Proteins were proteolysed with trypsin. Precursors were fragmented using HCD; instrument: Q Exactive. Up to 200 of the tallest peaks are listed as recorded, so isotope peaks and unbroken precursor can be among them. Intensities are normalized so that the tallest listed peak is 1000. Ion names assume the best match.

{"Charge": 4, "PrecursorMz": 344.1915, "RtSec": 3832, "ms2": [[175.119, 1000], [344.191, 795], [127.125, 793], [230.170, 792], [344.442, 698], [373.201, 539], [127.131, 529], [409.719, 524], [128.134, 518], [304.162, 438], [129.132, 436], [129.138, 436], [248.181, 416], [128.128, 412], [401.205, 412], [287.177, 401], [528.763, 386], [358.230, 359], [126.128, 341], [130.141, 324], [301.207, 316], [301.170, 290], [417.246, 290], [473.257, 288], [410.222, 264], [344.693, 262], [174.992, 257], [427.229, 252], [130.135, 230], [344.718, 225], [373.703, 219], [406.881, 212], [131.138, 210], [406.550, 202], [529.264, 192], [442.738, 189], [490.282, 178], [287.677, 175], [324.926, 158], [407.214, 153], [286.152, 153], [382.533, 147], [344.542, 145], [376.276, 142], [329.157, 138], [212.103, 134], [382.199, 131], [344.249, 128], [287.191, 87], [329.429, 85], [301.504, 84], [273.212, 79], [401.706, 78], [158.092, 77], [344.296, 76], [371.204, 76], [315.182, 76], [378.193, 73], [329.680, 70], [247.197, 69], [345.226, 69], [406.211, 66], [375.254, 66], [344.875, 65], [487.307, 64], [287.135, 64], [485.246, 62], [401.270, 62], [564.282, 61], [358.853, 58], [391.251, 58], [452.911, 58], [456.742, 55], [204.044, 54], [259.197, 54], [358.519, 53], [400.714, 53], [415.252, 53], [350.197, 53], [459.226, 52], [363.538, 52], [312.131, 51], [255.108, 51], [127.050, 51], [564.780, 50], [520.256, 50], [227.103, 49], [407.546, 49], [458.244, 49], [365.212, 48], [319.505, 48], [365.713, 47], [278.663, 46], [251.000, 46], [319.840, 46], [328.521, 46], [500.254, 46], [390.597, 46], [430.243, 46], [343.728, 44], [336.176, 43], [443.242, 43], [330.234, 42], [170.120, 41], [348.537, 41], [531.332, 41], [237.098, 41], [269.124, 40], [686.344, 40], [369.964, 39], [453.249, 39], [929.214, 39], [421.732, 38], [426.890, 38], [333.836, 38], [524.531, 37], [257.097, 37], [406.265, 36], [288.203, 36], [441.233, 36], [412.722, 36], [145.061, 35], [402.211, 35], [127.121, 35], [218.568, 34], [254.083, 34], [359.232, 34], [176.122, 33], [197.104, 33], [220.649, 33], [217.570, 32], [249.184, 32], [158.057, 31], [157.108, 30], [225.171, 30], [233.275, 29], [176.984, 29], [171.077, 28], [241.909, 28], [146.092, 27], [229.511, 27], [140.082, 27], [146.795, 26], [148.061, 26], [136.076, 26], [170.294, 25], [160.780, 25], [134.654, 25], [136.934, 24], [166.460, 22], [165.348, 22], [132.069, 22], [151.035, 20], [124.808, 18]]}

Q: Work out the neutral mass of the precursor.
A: Neutral mass: 1372.737 Da; formula: (m/z − 1.00728) × 4.

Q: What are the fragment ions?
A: 175.119 [y1+] | 304.162 [y2+] | 417.246 [y3+] | 287.177 [y4++] | 373.201 [y6++] | 301.170 [y7+++] | 358.519 [y9+++] | 301.207 [b1+] | 358.230 [b2+] | 473.257 [b3+] | 315.182 [b4++] | 401.205 [b6++] | 157.108 [y1-H2O+] | 158.092 [y1-NH3+] | 286.152 [y2-H2O+] | 287.135 [y2-NH3+] | 278.663 [y4-NH3++] | 336.176 [y5-NH3++] | 442.738 [y7-NH3++] | 500.254 [y8-NH3++] | 528.763 [y9-NH3++] | 273.212 [a1+] | 330.234 [a2+] | 344.191 [p++++] | 329.157 [int. GDR] | 230.170 [tag ion] | 126.128 [tag reporter] | 127.121 [tag reporter] | 127.125 [tag reporter] | 127.131 [tag reporter] | 128.128 [tag reporter] | 128.134 [tag reporter] | 129.132 [tag reporter] | 129.138 [tag reporter] | 130.135 [tag reporter] | 130.141 [tag reporter] | 131.138 [tag reporter] | 176.122 [y1+ isotope] | 287.677 [y4++ isotope] | 301.504 [y7+++ isotope] | 344.442 [p++++ isotope] | 344.693 [p++++ 2nd isotope] | 358.853 [y9+++ isotope] | 359.232 [b2+ isotope] | 373.703 [y6++ isotope] | 401.706 [b6++ isotope] | 402.211 [b6++ 2nd isotope] | 443.242 [y7-NH3++ isotope] | 529.264 [y9-NH3++ isotope]

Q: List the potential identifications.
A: [TMT6plex]-AGDRGDRLER
Estimated probability: 0.99

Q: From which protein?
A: Eukaryotic translation initiation factor 4 gamma 1 (EIF4G1, Q04637), residues 1154 to 1163.

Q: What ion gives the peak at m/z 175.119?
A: The peak at m/z 175.119 comes from y1+, that is, the last residue (R), charge 1+.